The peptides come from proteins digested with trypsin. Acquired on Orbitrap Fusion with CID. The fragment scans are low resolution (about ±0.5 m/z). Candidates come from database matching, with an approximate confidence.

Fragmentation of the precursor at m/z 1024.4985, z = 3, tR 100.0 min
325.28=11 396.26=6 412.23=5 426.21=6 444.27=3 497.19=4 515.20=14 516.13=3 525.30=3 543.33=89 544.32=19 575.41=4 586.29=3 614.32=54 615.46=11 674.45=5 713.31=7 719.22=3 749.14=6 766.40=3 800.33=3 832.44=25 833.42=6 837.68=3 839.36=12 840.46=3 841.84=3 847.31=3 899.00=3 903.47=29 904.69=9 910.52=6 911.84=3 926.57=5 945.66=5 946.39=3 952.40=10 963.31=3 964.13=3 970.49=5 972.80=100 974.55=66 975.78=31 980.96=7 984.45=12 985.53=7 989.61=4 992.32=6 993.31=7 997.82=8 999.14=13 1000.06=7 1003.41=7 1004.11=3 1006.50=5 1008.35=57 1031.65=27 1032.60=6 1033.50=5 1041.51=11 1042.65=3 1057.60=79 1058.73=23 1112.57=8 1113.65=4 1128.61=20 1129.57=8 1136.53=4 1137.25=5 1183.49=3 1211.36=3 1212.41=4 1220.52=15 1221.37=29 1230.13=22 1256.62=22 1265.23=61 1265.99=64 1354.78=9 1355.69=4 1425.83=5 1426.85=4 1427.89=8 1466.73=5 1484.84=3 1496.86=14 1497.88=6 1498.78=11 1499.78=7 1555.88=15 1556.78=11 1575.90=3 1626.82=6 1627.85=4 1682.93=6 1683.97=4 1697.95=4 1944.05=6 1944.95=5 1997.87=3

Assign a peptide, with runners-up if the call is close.
(+229.16)-TEDSGLAAGPPEAAGENFAPC(+57.02)SVAPGK(+42.01)SL (confidence 0.99)

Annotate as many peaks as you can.
525.30 -> y5-H2O, 543.33 -> y5, 544.32 -> y5+i, 575.41 -> b3, 614.32 -> y6, 615.46 -> y6+i, 749.14 -> b14^2, 800.33 -> y8, 832.44 -> b6, 833.42 -> b6+i, 841.84 -> b16^2, 899.00 -> b17^2, 903.47 -> b7, 972.80 -> y19^2 or b18^2, 974.55 -> b8, 999.14 -> b19-H2O^2, 1008.35 -> b19^2, 1031.65 -> b9, 1032.60 -> b9+i, 1057.60 -> y10, 1058.73 -> y10+i, 1128.61 -> y11 or b10, 1136.53 -> b21^2, 1220.52 -> b23-H2O^2, 1265.23 -> b24^2, 1354.78 -> b12, 1355.69 -> b12+i, 1425.83 -> b13, 1426.85 -> b13+i, 1496.86 -> b14, 1497.88 -> b14+i, 1575.90 -> y15, 1682.93 -> b16, 1683.97 -> b16+i

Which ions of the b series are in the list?
b3, b6, b7, b8, b9, b12, b13, b14, b16, b17, b19, b21 and b24.